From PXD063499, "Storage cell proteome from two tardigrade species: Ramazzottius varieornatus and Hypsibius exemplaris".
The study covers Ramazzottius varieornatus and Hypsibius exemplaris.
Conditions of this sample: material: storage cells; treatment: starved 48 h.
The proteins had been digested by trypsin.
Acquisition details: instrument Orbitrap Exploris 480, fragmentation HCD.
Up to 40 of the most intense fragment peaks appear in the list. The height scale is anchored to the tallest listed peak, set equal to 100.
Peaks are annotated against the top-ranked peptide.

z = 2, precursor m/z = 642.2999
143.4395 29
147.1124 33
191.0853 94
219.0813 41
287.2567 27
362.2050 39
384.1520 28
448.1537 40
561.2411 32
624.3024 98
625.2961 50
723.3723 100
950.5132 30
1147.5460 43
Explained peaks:
  723.3723 y6
  624.3024 y5
  191.0853 a2
  219.0813 b2
  448.1537 b4
  362.2050 y3
  147.1124 y1
  561.2411 b5
  950.5132 y8
  384.1520 b4-64
Ranked matches: {"M[Oxidation]ADNIVFDSQK": 0.99}
Modifications: oxidation on M1
Elemental formula: C54H86N14O20S
Precursor error: -0.9 ppm
Observed mass: 1282.585 Da